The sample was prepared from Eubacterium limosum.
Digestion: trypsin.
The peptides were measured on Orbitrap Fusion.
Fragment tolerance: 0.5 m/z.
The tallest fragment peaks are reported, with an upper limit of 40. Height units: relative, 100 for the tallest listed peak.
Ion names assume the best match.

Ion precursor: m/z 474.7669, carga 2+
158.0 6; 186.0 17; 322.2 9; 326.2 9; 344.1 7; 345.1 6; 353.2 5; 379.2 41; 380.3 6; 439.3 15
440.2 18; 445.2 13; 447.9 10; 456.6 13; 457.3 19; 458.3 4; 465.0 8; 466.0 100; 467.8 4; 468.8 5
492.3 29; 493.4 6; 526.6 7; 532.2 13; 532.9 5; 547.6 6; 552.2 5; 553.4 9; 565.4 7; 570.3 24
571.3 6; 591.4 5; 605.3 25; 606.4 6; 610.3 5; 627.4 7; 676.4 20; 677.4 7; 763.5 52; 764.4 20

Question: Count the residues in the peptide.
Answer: A total of 9 residues.

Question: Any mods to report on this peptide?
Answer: Nope.

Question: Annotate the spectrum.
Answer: 186.0 b(2); 322.2 y(2); 326.2 b(4)-18; 344.1 b(4); 379.2 y(3); 380.3 y(3) M+1; 439.3 b(5)-18; 440.2 b(5)-17; 457.3 b(5); 458.3 b(5) M+1; 466.0 p-18^2; 492.3 y(4); 493.4 y(4) M+1; 552.2 b(6)-18; 553.4 b(6)-17; 570.3 b(6); 571.3 b(6) M+1; 605.3 y(5); 606.4 y(5) M+1; 610.3 b(7)-17; 627.4 b(7); 676.4 y(6); 677.4 y(6) M+1; 763.5 y(7); 764.4 y(7) M+1

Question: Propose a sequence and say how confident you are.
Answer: NASALIGFR
Posterior probability: 99%

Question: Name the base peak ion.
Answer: The peak at m/z 466.0 comes from p-18^2, that is, the whole peptide after loss of water.

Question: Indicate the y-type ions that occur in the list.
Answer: y2, y3, y4, y5, y6 and y7.

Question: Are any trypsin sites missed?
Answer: No site was missed.

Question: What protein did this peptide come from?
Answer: M18 family aminopeptidase (PTZ04_05035, A0ABT5UL42), residues 57 to 65; number of other genes with the same peptide: 1.